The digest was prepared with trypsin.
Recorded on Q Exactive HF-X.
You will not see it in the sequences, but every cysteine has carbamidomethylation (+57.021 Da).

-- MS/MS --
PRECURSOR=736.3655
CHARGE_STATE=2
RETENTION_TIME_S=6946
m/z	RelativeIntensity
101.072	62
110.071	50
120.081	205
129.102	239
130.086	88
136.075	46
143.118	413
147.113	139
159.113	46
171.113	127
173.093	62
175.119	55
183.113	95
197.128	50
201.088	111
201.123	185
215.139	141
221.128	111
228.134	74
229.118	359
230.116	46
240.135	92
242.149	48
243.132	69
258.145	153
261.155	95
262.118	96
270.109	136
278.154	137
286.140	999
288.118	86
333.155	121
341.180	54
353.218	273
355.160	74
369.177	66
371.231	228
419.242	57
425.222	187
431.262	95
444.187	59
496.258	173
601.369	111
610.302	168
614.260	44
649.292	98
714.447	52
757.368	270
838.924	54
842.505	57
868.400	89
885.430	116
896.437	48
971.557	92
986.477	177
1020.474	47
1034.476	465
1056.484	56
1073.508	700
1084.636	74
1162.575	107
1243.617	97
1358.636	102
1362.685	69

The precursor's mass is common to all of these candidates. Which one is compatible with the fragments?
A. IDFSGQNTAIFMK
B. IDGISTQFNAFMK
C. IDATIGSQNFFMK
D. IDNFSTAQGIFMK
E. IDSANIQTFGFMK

B: IDGISTQFNAFMK. Match counts for b and y ions: 6 for A, 13 for B, 6 for C, 6 for D and 6 for E.

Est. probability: 99%
Annotated peaks:
mz,ion
147.113,y1+
278.154,y2+
425.222,y3+
496.258,y4+
610.302,y5+
757.368,y6+
885.430,y7+
986.477,y8+
1073.508,y9+
1243.617,y11+
1358.636,y12+
229.118,b2+
286.140,b3+
129.102,y1-H2O+
130.086,y1-NH3+
868.400,y7-NH3+
1056.484,y9-NH3+
201.123,a2+
258.145,a3+
143.118,int. GI-CO
171.113,int. GI
230.116,int. TQ
262.118,int. FN
333.155,int. FNA
101.072,immonium Q
120.081,immonium F
Probable second peptide in the scan: AESVLEQIGIAVNK, charge 2, m/z 735.91; its peaks: b2+ 201.088, y2+ 261.155, b3+ 288.118, y4+ 431.262, y6+ 601.369, y7+ 714.447, y8+ 842.505, y9+ 971.557, y10+ 1084.636